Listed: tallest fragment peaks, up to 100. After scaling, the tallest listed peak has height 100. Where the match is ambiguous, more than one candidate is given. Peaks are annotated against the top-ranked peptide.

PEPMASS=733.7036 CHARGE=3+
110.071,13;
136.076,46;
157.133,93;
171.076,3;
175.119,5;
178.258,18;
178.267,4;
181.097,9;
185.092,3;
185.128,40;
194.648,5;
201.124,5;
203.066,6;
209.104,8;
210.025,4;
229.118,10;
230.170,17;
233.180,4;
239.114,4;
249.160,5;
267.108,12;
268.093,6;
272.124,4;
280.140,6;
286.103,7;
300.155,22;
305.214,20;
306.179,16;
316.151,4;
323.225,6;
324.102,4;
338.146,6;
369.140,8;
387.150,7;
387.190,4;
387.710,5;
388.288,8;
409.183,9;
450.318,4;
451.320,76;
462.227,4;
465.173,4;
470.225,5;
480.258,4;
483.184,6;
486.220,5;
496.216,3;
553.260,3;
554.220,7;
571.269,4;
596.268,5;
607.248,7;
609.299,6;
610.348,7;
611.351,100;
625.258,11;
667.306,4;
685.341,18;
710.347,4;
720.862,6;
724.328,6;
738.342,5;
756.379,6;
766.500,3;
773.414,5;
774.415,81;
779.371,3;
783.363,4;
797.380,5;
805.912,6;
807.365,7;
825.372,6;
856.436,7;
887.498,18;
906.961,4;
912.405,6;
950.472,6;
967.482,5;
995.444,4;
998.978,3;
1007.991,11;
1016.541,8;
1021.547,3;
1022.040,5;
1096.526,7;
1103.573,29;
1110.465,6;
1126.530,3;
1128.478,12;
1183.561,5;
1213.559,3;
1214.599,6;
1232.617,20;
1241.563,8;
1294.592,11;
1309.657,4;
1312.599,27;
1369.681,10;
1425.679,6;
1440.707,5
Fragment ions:
* 451.320 = y1
* 611.351 = y2
* 306.179 = y2 2+
* 774.415 = y3
* 387.710 = y3 2+
* 887.498 = y4
* 1016.541 = y5
* 1103.573 = y6
* 1232.617 = y7
* 1369.681 = y8
* 685.341 = y8 2+
* 1440.707 = y9
* 720.862 = y9 2+
* 756.379 = y10 2+
* 805.912 = y11 2+
* 856.436 = y12 2+
* 906.961 = y13 2+
* 950.472 = y14 2+
* 1007.991 = y15 2+
* 185.128 = b2
* 300.155 = b3
* 387.190 = b4
* 967.482 = b10
* 1096.526 = b11
* 1183.561 = b12
* 1312.599 = b13
* 1425.679 = b14
* 1214.599 = y7-H2O
* 998.978 = y15-H2O 2+
* 470.225 = b5-H2O
* 571.269 = b6-H2O
* 1294.592 = b13-H2O
* 157.133 = a2
* 201.124 = internal TV
* 203.066 = internal DS
* 209.104 = internal AH
* 229.118 = internal LD
* 239.114 = internal HE-CO
* 267.108 = internal HE
* 280.140 = internal AAH
* 316.151 = internal LDS
* 324.102 = internal YC[Carbamidomethyl]
* 338.146 = internal AHE
* 409.183 = internal AAHE
* 483.184 = internal HESE
* 110.071 = Imm-H
* 136.076 = Imm-Y
* 305.214 = whole tag
Assignment: ALDSTTVAAHESEIYC[Carbamidomethyl]K[TMTpro], 99%
Precursor error: +1.8 ppm
Matched intensity: 73%
Bonds covered: 15 of 16
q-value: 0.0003
Taxon: Mus musculus
Measured neutral mass: 2198.089 Da

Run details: Biological source: Mus musculus. Conditions of this sample: material: heart. Protease used: trypsin. The fragmentation method was HCD, and the measurements were made on Orbitrap Fusion Lumos.